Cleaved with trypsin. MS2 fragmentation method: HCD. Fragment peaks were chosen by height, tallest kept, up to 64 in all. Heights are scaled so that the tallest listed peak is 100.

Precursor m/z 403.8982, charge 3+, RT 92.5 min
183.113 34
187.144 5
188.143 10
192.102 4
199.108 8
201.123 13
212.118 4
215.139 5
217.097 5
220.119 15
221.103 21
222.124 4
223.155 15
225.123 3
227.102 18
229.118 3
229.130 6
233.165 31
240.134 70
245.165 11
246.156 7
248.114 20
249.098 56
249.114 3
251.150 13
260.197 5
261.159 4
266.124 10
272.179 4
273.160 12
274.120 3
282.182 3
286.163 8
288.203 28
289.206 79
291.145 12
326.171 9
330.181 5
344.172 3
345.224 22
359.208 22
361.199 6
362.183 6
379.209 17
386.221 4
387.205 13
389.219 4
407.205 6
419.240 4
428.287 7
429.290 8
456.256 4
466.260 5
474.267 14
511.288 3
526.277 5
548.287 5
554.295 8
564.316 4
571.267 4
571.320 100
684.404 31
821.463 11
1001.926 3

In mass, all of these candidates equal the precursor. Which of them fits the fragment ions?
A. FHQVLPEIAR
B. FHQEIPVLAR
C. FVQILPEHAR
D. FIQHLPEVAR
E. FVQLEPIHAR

Candidate D: FIQHLPEVAR. Matched b and y ions by option: 1 for A, 1 for B, 1 for C, 10 for D and 1 for E.

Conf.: strong
Peak labels: 229.130 = y2-NH3; 233.165 = a2; 246.156 = y2; 261.159 = b2; 286.163 = y5++; 326.171 = int(PEV); 345.224 = y3; 379.209 = int(IQH); 389.219 = b3; 456.256 = y4-H2O; 466.260 = y8-H2O++; 474.267 = y4; 526.277 = b4; 554.295 = y5-NH3; 571.320 = y5; 684.404 = y6; 821.463 = y7